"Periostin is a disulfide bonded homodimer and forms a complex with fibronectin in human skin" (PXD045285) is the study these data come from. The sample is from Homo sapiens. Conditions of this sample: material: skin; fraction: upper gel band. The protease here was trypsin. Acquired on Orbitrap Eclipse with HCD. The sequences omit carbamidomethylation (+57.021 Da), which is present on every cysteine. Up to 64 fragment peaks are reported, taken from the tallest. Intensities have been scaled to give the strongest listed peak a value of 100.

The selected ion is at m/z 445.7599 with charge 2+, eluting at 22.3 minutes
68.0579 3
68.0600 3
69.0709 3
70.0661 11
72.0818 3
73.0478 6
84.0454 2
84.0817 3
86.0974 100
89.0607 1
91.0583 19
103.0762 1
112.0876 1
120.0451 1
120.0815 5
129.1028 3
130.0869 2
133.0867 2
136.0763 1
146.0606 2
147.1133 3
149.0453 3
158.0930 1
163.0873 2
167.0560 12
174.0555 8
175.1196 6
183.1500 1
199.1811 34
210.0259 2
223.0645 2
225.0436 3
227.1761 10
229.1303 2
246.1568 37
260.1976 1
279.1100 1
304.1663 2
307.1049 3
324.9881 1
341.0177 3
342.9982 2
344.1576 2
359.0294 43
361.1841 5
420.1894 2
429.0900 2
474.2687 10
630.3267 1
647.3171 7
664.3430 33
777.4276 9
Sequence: ILW[+3.9949]IDAR (strong)
Calculated mass: 889.5022 Da; Intensity explained: 61%; Bonds covered: 6 of 6; Protein: Prolow-density lipoprotein receptor-related protein 1 (LRP1, Q07954); Protein's organism: Homo sapiens; Precursor neutral mass: 889.505 Da; Order not fixed by the main ion series: none
Fragment matches: 86.0974 [Imm-L/I], 112.0876 [Imm-R-NH3], 158.0930 [y1-NH3+], 175.1196 [y1+], 199.1811 [a2+], 227.1761 [b2+], 229.1303 [y2-NH3+], 246.1568 [y2+], 304.1663 [internal-LW[+3.9949]], 344.1576 [y3-NH3+], 361.1841 [y3+], 474.2687 [y4+], 647.3171 [y5-NH3+], 664.3430 [y5+], 777.4276 [y6+]